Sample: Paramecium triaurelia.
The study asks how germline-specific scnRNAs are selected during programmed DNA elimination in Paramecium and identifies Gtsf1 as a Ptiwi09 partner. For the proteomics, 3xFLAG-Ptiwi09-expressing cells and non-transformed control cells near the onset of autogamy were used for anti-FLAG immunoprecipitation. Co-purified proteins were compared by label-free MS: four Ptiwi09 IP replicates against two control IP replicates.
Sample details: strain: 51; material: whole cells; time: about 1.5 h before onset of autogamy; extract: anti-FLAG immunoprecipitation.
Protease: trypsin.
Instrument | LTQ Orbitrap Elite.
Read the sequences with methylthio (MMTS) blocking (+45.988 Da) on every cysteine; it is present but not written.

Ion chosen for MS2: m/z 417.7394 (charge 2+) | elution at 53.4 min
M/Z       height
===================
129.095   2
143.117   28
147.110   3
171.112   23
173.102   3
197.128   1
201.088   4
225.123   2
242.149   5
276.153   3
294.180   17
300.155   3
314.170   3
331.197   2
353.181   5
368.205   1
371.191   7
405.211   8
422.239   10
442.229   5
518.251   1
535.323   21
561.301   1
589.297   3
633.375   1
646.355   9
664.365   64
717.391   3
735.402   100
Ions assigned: a2 at 143.117 | y1 at 147.110 | b2 at 171.112 | int AE at 201.088 | int LQ at 242.149 | y2 at 294.180 | b3 at 300.155 | int AEL at 314.170 | int ELQ-18 at 353.181 | y6^2+ at 368.205 | int ELQ at 371.191 | y3-17 at 405.211 | y3 at 422.239 | int AELQ at 442.229 | y4 at 535.323 | y5-18 at 646.355 | y5 at 664.365 | y6-18 at 717.391 | y6 at 735.402
Sequences that fit:
#1 VAELQFK (99%)
Mods: none
Calculated monoisotopic mass: 833.4647 Da
Precursor error: -0.5 ppm
Cleavages seen: 6 of 6
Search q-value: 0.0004
Residues the ladder does not order: none